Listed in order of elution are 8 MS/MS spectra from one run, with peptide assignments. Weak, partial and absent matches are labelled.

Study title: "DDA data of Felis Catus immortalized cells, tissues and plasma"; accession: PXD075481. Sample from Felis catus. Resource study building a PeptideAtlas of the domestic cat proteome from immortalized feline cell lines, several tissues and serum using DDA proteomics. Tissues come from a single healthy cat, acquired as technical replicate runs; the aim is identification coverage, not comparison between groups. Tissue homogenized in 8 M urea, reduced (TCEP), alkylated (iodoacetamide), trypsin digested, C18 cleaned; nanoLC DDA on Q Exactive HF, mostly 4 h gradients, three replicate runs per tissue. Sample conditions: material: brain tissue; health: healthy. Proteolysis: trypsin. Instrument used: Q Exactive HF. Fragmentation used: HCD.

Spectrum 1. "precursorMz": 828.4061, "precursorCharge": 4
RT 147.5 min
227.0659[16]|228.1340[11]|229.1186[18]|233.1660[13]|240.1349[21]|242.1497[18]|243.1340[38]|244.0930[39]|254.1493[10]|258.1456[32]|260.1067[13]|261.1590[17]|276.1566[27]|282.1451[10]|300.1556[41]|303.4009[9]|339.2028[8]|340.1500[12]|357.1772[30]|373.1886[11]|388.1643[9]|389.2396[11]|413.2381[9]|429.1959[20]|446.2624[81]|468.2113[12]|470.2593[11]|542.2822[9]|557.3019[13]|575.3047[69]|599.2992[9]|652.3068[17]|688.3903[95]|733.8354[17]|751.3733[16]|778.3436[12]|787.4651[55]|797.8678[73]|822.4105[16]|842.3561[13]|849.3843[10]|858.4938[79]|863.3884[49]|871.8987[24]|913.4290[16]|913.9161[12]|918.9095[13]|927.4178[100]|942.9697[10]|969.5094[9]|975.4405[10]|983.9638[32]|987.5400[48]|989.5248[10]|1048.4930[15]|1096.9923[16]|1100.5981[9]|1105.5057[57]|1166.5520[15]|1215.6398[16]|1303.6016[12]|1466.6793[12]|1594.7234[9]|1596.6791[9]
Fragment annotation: y2 +EK at 276.16 | y3 +L at 389.24 | y4 +G at 446.26 | y5 +E at 575.30 | y6 +I at 688.39 | y7 +V at 787.47 | y8 +A at 858.49 | y9 +E at 987.54 | y11 +DL at 1215.64 | b3 +GLE at 300.16 | b7 at 751.37 | b8 +A at 822.41 | b11 +SEQ at 1166.55 | b12 +H at 1303.60 | b12++ at 652.31 | b13 +Y at 1466.68 | b13++ at 733.84 | b14 +Q at 1594.72 | b14++ at 797.87 | b15++ +M at 863.39 | b16++ +Q at 927.42 | b17++ +L at 983.96 | b19++ +QD at 1105.51 | y2-H2O at 258.15 | y5-H2O at 557.30 | b3-H2O at 282.15 | b16-NH3++ at 918.91 | b17-NH3++ at 975.44 | b19-NH3++ at 1096.99 | internal-DL at 229.12 | internal-QL at 242.15 | internal-LE at 243.13 | internal-EN at 244.09 | internal-QM at 260.11 | internal-LEN at 357.18 | internal-MQL at 373.19 | internal-QMQ at 388.16 | internal-LEAV at 413.24 | internal-DLEA at 429.20 | internal-LQDL at 470.26
Candidate peptides:
1) GLENSLHASEQHYQMQLQDLEAVIEGLEK via the M+1 peak: very likely, 95%
Modifications: none
Molecular formula: C142H225N39O50S
Precursor neutral mass: 3309.595 Da (M+1 peak)

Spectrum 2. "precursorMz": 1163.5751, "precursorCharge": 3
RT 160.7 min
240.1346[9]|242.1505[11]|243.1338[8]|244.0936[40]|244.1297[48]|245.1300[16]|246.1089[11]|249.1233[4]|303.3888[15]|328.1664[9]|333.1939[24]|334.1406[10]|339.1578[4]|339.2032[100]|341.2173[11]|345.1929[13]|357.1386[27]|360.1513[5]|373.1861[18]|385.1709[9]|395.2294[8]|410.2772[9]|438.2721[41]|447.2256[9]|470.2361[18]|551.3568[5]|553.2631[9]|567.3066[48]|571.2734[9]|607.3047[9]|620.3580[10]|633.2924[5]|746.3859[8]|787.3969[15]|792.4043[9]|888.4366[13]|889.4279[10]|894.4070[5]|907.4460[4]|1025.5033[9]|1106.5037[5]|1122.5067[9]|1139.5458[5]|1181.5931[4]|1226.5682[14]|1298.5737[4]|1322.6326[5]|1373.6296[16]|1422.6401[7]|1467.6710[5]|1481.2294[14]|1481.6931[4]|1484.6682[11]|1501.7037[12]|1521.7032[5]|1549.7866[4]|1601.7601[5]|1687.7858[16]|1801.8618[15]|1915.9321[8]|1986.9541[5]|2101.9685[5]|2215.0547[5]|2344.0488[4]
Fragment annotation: y2 +WK at 333.19 | y4 +PH at 567.31 | y6 +GY at 787.40 | y7 +T at 888.44 | y8 +H at 1025.50 | y9 +N at 1139.55 | y10 +S at 1226.57 | y11 +F at 1373.63 | y12 +Q at 1501.70 | y14 +SV at 1687.79 | y16 +LN[Deamidated] at 1915.93 | y17 +A at 1986.95 | y18 +D at 2101.97 | y19 +I at 2215.05 | y27++ at 1549.79 | b3 +AAT at 244.13 | y9-NH3 at 1122.51 | y12-NH3 at 1484.67 | y23-NH3++ at 1322.63 | b4-H2O at 373.19 | b5-H2O at 470.24 | internal-GFE at 334.14 | internal-PLQ at 339.20 | internal-LQV at 341.22 | internal-PLQV at 438.27 | internal-LGFE at 447.23 | internal-PLQVL at 551.36
Candidate peptides:
1) AATFPLQVLGFEIDALN[Deamidated]SVQFSNHTGYPHWK: toss-up, 60%
2) AATFPLQ[Deamidated]VLGFEIDALNSVQFSNHTGYPHWK: long shot, 10%
3) something else: long shot, 30%
The site of the modification is ambiguous.
Precursor neutral mass: 3487.703 Da

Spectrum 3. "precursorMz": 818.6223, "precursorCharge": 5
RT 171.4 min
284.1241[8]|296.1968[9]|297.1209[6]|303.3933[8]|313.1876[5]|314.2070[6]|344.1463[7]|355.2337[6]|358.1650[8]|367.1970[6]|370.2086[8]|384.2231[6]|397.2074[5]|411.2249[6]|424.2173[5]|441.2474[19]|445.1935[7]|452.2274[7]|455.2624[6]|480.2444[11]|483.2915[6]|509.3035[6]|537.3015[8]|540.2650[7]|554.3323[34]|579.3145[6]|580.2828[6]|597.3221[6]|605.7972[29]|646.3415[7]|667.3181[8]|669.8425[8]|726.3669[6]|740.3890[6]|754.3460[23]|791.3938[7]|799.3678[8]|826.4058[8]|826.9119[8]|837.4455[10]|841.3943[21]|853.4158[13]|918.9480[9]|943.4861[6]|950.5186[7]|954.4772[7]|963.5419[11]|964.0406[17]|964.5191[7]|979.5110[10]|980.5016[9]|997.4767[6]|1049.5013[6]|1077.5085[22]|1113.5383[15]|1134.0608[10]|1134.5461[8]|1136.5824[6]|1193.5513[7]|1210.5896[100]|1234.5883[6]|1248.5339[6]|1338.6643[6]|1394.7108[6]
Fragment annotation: y3 +YNR at 452.23 | y4 +Q at 580.28 | y5 +S at 667.32 | y6 +S at 754.35 | y7 +V at 853.42 | y9 +PY at 1113.54 | y10 +P at 1210.59 | y10++ at 605.80 | y11 +K at 1338.66 | y11++ at 669.84 | y14++ +ANQ at 826.41 | y16++ +NA at 918.95 | y19++ +GME at 1077.51 | y20++ +L at 1134.06 | b4 at 370.21 | b5 +A at 441.25 | b6 +L at 554.33 | b9 +PEG at 837.45 | b10 +L at 950.52 | b14 at 1394.71 | y10-NH3 at 1193.55 | b5-NH3 at 424.22 | b6-NH3 at 537.30 | internal-PEG at 284.12 | internal-LTV-H2O at 296.20 | internal-QAL at 313.19 | internal-LTV at 314.21 | internal-VED at 344.15 | internal-AQAL at 384.22 | internal-LPEG at 397.21 | internal-ALPE at 411.22 | internal-TVED at 445.19 | internal-PEGLTV at 597.32 | y14++ isotope at 826.91
Candidate peptides:
1) AVAQALPEGLTVEDILSLLGMENAANQKPPYVSSQYNR via the M+2 peak: likely, 70%
2) AVAQALPEGLTVEDILSLLGMENAAN[Deamidated]QKPPYVSSQYNR via the M+1 peak: long shot, 10%
3) something else: long shot, 20%
Deamidation and a 13C precursor both add about 1 Da.
Precursor neutral mass: 4088.075 Da (M+2 peak)

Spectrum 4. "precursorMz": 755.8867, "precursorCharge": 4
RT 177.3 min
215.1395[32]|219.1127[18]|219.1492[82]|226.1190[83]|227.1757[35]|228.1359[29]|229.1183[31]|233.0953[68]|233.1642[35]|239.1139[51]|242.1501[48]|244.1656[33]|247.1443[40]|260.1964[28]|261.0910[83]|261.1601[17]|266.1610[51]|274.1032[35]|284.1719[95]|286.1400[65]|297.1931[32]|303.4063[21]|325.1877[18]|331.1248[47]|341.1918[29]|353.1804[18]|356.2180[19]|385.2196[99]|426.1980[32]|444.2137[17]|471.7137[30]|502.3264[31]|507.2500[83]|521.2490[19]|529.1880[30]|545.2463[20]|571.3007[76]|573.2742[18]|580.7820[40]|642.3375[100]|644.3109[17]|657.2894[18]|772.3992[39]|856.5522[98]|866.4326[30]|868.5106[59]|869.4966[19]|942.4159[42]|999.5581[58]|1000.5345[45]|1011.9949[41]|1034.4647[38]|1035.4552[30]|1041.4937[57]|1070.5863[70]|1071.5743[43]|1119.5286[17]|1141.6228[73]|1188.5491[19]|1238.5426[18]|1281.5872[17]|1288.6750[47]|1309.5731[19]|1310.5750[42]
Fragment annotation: y2 +HK at 284.17 | y3 +T at 385.22 | y4 +W at 571.30 | y5 +A at 642.34 | y7 +LL at 868.51 | y8 +M at 999.56 | y9 +A at 1070.59 | y10 +A at 1141.62 | y11 +F at 1288.68 | y16++ at 866.43 | b2 +ME at 261.09 | b4 +MH at 529.19 | b5 +K at 657.29 | b8 +VDA at 942.42 | b8++ at 471.71 | b9 +V at 1041.49 | b9++ at 521.25 | b10 +F at 1188.55 | b11++ +V at 644.31 | y2-H2O at 266.16 | a2 at 233.10 | internal-FA at 219.11 | internal-VF-CO at 219.15 | internal-LL at 227.18 | internal-DL at 229.12 | internal-LF-CO at 233.16 | internal-TH at 239.11 | internal-VF at 247.14 | internal-LF at 261.16 | internal-TGD at 274.10 | internal-VDA at 286.14 | internal-GTGD at 331.12
Candidate peptides:
1) MEMHKVDAVFVGTGDLFAAMLLAWTHK via the M+2 peak: near certain, 99%
Modifications: none
Molecular formula: C138H212N34O36S3
Precursor neutral mass: 3019.518 Da (M+2 peak)

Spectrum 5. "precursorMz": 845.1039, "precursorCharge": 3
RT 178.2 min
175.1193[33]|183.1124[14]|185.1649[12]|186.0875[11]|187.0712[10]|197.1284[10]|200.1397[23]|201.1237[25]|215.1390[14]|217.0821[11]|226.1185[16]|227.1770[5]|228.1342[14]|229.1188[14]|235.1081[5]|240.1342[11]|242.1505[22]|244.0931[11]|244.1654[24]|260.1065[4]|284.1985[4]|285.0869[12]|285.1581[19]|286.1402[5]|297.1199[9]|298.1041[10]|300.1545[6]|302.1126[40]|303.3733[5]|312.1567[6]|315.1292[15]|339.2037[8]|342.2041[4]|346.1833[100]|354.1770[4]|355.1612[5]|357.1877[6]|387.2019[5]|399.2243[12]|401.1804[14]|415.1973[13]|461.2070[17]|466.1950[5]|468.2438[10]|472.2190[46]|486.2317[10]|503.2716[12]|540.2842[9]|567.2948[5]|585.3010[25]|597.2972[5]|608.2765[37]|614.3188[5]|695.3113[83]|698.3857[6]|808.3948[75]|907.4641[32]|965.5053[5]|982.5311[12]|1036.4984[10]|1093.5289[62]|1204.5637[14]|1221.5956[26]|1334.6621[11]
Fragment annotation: y1 +R at 175.12 | y3 +GN at 346.18 | y4 +D at 461.21 | y5 +F at 608.28 | y6 +S at 695.31 | y7 +L at 808.39 | y8 +V at 907.46 | y9 +E at 1036.50 | y10 +G at 1093.53 | y11 +Q at 1221.60 | y12 +I at 1334.66 | b3 +AVW at 357.19 | b4 +D at 472.22 | b5 +I at 585.30 | b6 +L at 698.39 | b9 +GNL at 982.53 | y11-NH3 at 1204.56 | b5-H2O at 567.29 | b9-NH3 at 965.51 | internal-LS-H2O at 183.11 | internal-QG at 186.09 | internal-GE at 187.07 | internal-NL-CO at 200.14 | internal-LS at 201.12 | internal-SE at 217.08 | internal-IL at 227.18 | internal-NL at 228.13 | internal-DI at 229.12 | internal-SF at 235.11 | internal-IQ at 242.15 | internal-ILG at 284.20 | internal-GEV at 286.14 | internal-QGE-H2O at 297.12 | internal-WD at 302.11 | internal-QGE at 315.13 | internal-DIL at 342.20 | internal-DILG at 399.22 | internal-VWD at 401.18 | internal-WDI at 415.20
Candidate peptides:
1) AVWDILGNLSEIQGEVLSFDGNR via the M+1 peak: near certain, 98%
Modifications: none
Molecular formula: C112H174N30O37
Precursor neutral mass: 2532.290 Da (M+1 peak)

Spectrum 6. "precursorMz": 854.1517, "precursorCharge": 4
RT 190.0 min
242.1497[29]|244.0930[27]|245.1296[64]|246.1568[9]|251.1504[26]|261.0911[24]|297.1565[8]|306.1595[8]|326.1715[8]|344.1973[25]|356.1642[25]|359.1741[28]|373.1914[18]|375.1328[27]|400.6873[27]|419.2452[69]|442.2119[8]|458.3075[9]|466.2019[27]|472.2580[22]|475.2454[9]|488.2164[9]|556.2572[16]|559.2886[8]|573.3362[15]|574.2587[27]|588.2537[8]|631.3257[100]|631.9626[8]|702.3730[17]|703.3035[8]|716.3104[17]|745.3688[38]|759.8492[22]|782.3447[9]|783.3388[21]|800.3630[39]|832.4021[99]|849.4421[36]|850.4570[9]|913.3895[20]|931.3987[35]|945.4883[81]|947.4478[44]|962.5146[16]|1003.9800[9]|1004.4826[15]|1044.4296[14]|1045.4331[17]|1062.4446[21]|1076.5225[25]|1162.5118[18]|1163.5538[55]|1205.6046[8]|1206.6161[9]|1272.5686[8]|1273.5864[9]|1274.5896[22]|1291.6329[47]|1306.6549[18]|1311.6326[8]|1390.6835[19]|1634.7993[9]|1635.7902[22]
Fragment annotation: y2 +MR at 306.16 | y3 +L at 419.25 | y5 +PD at 631.33 | y6 +N at 745.37 | y7 +S at 832.40 | y8 +L at 945.49 | y9 +M at 1076.52 | y10 +S at 1163.55 | y11 +Q at 1291.63 | y12 +V at 1390.68 | y14 +PF at 1634.80 | b2 +QL at 242.15 | b3 +M at 373.19 | b5 +SN at 574.26 | b7 +PE at 800.36 | b8 +M at 931.40 | b9 +M at 1062.44 | y11-H2O at 1273.59 | y11-NH3 at 1274.59 | b3-NH3 at 356.16 | b4-H2O at 442.21 | b5-H2O at 556.26 | b7-H2O at 782.34 | b7-NH3 at 783.34 | b8-H2O at 913.39 | b9-H2O at 1044.43 | b9-NH3 at 1045.43 | internal-EN at 244.09 | internal-PF at 245.13 | internal-EM at 261.09 | internal-PDL at 326.17 | internal-PFV at 344.20 | internal-MVQ at 359.17 | internal-MEN at 375.13 | internal-MVQI at 472.26 | internal-IMEN at 488.22 | internal-PFVQS at 559.29 | internal-PEMMV at 588.25 | internal-PEMMVQ at 716.31 | y14 isotope at 1635.79
Candidate peptides:
1) QLMSNPEMMVQIMENPFVQSMLSNPDLMR via the M+3 peak: likely, 65%
2) QLMSNPEMMVQIMEN[Deamidated]PFVQSMLSNPDLMR via the M+2 peak: long shot, 25%
3) QLMSNPEMMVQ[Deamidated]IMENPFVQSMLSNPDLMR via the M+2 peak: long shot, 5%
Deamidation and a 13C precursor both add about 1 Da.
Precursor neutral mass: 3412.578 Da (M+3 peak)

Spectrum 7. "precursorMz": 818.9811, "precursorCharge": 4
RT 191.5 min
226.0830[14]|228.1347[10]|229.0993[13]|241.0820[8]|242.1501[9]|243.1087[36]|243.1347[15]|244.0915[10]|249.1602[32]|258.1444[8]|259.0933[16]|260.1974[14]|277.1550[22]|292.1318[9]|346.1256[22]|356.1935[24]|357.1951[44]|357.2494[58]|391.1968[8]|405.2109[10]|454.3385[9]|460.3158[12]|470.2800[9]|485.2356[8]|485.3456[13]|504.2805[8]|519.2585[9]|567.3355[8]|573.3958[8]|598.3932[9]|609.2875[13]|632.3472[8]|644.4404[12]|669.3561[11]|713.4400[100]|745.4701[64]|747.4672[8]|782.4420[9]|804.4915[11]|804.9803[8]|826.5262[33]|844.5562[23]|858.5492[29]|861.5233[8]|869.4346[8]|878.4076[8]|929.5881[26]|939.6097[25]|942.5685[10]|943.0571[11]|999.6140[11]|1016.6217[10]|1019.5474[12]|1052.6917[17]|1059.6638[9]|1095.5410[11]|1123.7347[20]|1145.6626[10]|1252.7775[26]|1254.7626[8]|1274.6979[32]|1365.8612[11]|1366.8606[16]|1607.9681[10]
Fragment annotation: y2 +LK at 260.20 | y3 +P at 357.25 | y4 +K at 485.35 | y6 +PM at 713.44 | y7 +L at 826.53 | y8 +L at 939.61 | y9 +L at 1052.69 | y10 +A at 1123.73 | y11 +E at 1252.78 | y12 +L at 1365.86 | y13++ +Q at 747.47 | y14 +N at 1607.97 | y14++ at 804.49 | y16++ +YI at 942.57 | b4 at 454.34 | b6 +SG at 598.39 | b7 +F at 745.47 | b8 +L at 858.55 | b9 +A at 929.59 | b10 +S at 1016.62 | b11 +E at 1145.66 | b12 +E at 1274.70 | internal-IN at 228.13 | internal-EE-H2O at 241.08 | internal-QL at 242.15 | internal-NQ at 243.11 | internal-EI at 243.13 | internal-IY-CO at 249.16 | internal-LSG at 258.14 | internal-EE at 259.09 | internal-IY at 277.16 | internal-SGF at 292.13 | internal-SEE at 346.13 | internal-INQ at 356.19 | internal-PMK at 357.20 | internal-YIN at 391.20 | internal-LPMK at 470.28 | internal-NQLE at 485.24 | internal-IYIN at 504.28 | internal-YINQ at 519.26 | internal-PMKPL at 567.34 | y12 isotope at 1366.86
Candidate peptides:
1) KLVLSGFLASEEIYINQLEALLLPMKPLK via the M+2 peak: likely, 65%
2) KLVLSGFLASEEIYIN[Deamidated]QLEALLLPMKPLK via the M+1 peak: long shot, 30%
Deamidation and a 13C precursor both add about 1 Da.
Precursor neutral mass: 3271.895 Da (M+2 peak)

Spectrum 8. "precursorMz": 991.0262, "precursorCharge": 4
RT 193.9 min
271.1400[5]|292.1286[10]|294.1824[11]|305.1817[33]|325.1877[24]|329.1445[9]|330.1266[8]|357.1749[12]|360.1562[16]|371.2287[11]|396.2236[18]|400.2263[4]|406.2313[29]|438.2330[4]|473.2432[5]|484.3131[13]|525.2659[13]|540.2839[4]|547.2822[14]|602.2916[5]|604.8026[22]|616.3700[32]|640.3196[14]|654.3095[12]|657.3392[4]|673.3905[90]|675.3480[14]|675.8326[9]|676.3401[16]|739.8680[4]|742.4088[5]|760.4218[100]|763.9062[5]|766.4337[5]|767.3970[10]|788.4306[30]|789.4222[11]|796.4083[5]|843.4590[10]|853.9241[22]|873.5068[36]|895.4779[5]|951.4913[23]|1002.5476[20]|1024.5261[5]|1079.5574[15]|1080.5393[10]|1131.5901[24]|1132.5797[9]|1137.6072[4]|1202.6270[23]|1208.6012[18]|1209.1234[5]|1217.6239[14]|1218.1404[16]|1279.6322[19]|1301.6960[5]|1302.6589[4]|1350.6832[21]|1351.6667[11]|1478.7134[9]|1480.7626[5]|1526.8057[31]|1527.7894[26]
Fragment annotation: y3 +SAK at 305.18 | y4 +T at 406.23 | y6 +PL at 616.37 | y7 +G at 673.39 | y8 +S at 760.42 | y9 +I at 873.51 | y10 +E at 1002.55 | y11 +E at 1131.59 | y12 +A at 1202.63 | y13 +V at 1301.70 | y15 +PQ at 1526.81 | y15++ at 763.91 | b5 at 547.28 | b6 +Q at 675.35 | b7 +L at 788.43 | b8 +Y at 951.49 | b9 +Q at 1079.56 | b9++ at 540.28 | b10 +E at 1208.60 | b10++ at 604.80 | b11 +A at 1279.63 | b11++ at 640.32 | b12 +A at 1350.68 | b12++ at 675.83 | b13 +Q at 1478.71 | b13++ at 739.87 | b14++ +L at 796.41 | b15++ +D at 853.92 | b21++ at 1217.62 | y8-H2O at 742.41 | b6-H2O at 657.34 | b21-NH3++ at 1209.12 | internal-AAQ at 271.14 | internal-YQ at 292.13 | internal-PQV at 325.19 | internal-QEA at 329.14 | internal-QLD at 357.17 | internal-LDM at 360.16 | internal-LEK at 371.23 | internal-PQVA at 396.22 | internal-LDML at 473.24 | internal-LLEK at 484.31 | internal-PQVAE at 525.27 | internal-PQVAEE at 654.31 | b12++ isotope at 676.34
Candidate peptides:
1) KAEAFQLYQEAAQLDMLLEKLPQVAEEISGPLTSAK via the M+1 peak: near certain, 98%
Modifications: none
Molecular formula: C177H287N43O57S
Precursor neutral mass: 3960.076 Da (M+1 peak)